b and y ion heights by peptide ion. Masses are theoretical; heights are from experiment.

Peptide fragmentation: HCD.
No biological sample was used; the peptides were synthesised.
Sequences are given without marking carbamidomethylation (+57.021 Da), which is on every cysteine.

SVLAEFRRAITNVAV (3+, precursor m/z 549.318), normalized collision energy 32
(118.086,17) y1
(187.108,5) b2
(189.123,11) y2
(300.192,1) b3
(515.793,1) b9++
(573.841,1) y10++
(622.859,4) b11++
(638.362,1) y11++
(673.881,4) y12++
(679.881,100) b12++
(729.415,55) b13++
(730.423,31) y13++
(764.933,39) b14++
(779.957,1) y14++

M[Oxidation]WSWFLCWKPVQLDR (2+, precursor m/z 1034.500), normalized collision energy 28
(175.119,32) y1
(334.122,30) b2
(421.154,16) b3
(727.410,100) y6
(855.505,27) y7
(867.943,24) y13++
(1041.584,30) y8
(1201.615,44) y9
(1314.699,31) y10
(1461.767,25) y11
(1647.846,15) y12
(1893.881,13) b14

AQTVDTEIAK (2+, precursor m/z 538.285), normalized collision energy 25
(147.113,3) y1
(200.103,75) b2
(218.150,5) y2
(301.151,15) b3
(331.234,3) y3
(388.213,1) y7++
(400.219,1) b4
(438.737,2) y8++
(460.277,2) y4
(502.767,5) y9++
(515.246,1) b5
(561.324,7) y5
(616.294,1) b6
(676.351,25) y6
(745.336,1) b7
(775.420,25) y7
(876.467,100) y8
(929.457,1) b9
(1004.526,1) y9

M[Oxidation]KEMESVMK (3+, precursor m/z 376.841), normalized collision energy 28
(147.113,59) y1
(189.114,3) y3++
(232.631,3) y4++
(276.138,10) b2
(278.153,100) y2
(362.672,2) y6++
(377.222,44) y3
(405.180,27) b3
(464.254,89) y4
(491.241,2) y8++
(536.221,16) b4
(593.296,27) y5
(665.263,2) b5
(724.337,2) y6
(752.295,3) b6
(853.379,2) y7

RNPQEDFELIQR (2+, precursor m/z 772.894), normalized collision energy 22
(175.119,17) y1
(271.151,13) b2
(303.178,5) y2
(508.725,6) b8++
(529.346,28) y4
(625.305,15) b5
(740.332,90) b6
(805.457,100) y6
(887.401,4) b7
(920.484,11) y7
(1016.443,29) b8
(1129.527,6) b9
(1242.611,7) b10
(1274.638,10) y10
(1370.670,9) b11
(1388.680,11) y11

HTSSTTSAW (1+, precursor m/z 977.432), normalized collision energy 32
(239.114,100) b2
(326.146,15) b3
(413.178,19) b4
(514.226,26) b5
(615.273,27) b6
(702.305,25) b7
(773.342,43) b8

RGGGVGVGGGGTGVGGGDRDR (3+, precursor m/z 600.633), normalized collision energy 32
(136.079,2) b3++
(175.119,60) y1
(223.627,100) y3++
(281.141,3) y4++
(290.146,4) y2
(309.651,2) y5++
(320.680,3) b8++
(338.162,6) y6++
(349.191,5) b9++
(366.673,14) y7++
(377.701,5) b10++
(406.212,4) b11++
(416.207,5) y8++
(427.241,5) b5
(444.718,9) y9++
(446.247,3) y3
(456.736,6) b12++
(484.263,10) b6
(485.247,11) b13++
(495.242,5) y10++
(523.752,6) y11++
(534.781,2) b14++
(552.263,4) y12++
(580.774,6) y13++
(583.331,17) b7
(609.284,13) y14++
(640.353,8) b8
(658.819,3) y15++
(675.317,2) y6
(687.329,5) y16++
(697.374,4) b9
(732.338,12) y7
(754.395,5) b10
(755.877,7) b19++
(765.374,6) y18++
(793.885,7) y19++
(811.417,10) b11
(813.391,95) b20++
(822.396,54) y20++
(912.465,7) b12
(969.486,21) b13
(1068.554,2) b14
(1354.646,26) b18